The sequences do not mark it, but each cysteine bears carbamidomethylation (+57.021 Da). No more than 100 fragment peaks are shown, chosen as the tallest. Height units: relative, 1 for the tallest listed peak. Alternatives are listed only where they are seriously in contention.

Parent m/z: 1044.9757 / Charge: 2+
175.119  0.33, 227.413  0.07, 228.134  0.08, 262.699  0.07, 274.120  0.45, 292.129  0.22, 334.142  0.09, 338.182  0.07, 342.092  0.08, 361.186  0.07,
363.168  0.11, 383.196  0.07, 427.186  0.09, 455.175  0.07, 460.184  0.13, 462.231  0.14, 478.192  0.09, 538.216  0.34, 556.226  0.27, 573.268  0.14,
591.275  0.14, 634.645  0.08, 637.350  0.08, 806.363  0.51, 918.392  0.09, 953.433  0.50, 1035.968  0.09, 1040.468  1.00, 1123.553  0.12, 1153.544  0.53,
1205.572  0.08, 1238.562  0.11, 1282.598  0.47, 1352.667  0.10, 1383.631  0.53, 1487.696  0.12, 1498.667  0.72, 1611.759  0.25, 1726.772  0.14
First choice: GSFADLDTELSFSQETGER
Est. probability: 0.99
Modified residues: none
Formula: C88H133N23O36
Monoisotopic mass: 2087.9284 Da
Precursor mass error: +4.1 ppm
Share of listed intensity explained: 78%
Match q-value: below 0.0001
From protein: TonB-dependent receptor (Pden_2046, A1B3P4)
Protein positions: 291-309
Matched peaks: 1040.468 y9 | 1498.667 b14 | 1383.631 y12 | 1153.544 y10 | 806.363 y7 | 953.433 y8 | 1282.598 y11 | 274.120 b3-H2O | 175.119 y1 | 1611.759 y14 | 292.129 b3 | 591.275 b6 | 573.268 b6-H2O | 462.231 y4 | 1726.772 y15 | 460.184 b5-H2O | 363.168 b4 | 1035.968 prec-H2O++ | 478.192 b5 | 918.392 b9-H2O | 334.142 int. FAD | 361.186 y3

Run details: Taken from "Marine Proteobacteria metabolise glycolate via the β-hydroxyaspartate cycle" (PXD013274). Sampled organism(s): Paracoccus denitrificans PD1222. Mid-exponential cells in minimal medium with succinate or glycolate; SDS lysis with heat and sonication, TCEP reduction, iodoacetamide alkylation, SP3 cleanup, trypsin digestion, C18 desalting; LC-MS/MS on Q Exactive. The sample: strain: PD1222; material: cells; time: mid-exponential phase; extract: SDS lysate, tryptic peptides (SP3). Proteins were cut into peptides with trypsin. Spectrometer: Q Exactive.